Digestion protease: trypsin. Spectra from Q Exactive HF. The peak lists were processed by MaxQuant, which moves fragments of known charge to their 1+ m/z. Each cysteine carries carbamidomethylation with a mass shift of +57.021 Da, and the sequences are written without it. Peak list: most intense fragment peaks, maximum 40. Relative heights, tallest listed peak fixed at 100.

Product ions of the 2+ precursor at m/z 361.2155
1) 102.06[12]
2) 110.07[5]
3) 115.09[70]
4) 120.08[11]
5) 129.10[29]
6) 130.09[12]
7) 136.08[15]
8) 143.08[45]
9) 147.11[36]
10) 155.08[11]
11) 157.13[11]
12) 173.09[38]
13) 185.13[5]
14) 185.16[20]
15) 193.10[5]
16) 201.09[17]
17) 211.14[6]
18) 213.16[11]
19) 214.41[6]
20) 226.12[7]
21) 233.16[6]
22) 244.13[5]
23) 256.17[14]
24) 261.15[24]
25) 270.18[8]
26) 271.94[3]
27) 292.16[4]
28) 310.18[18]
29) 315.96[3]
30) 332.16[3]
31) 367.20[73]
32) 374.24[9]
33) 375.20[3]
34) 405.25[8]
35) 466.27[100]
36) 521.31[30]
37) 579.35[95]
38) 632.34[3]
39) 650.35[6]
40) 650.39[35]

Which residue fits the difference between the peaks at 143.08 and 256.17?
The difference is 113.09, which corresponds to leucine or isoleucine (L/I), residue mass 113.08.

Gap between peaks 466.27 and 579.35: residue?
gap=113.08; residue=leucine or isoleucine (L/I); residue mass=113.08

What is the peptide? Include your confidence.
AAIVGYK
Match confidence: almost certain, 99%

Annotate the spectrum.
a2 (115.09), y1-H2O (129.10), y1-NH3 (130.09), immonium Y (136.08), b2 (143.08), y1 (147.11), internal-AI-CO (157.13), internal-AI (185.13), internal-IV-CO (185.16), internal-IV (213.16), b3 (256.17), internal-IVG (270.18), y2-H2O (292.16), y2 (310.18), y3 (367.20), y4 (466.27), y5 (579.35), y6 (650.39)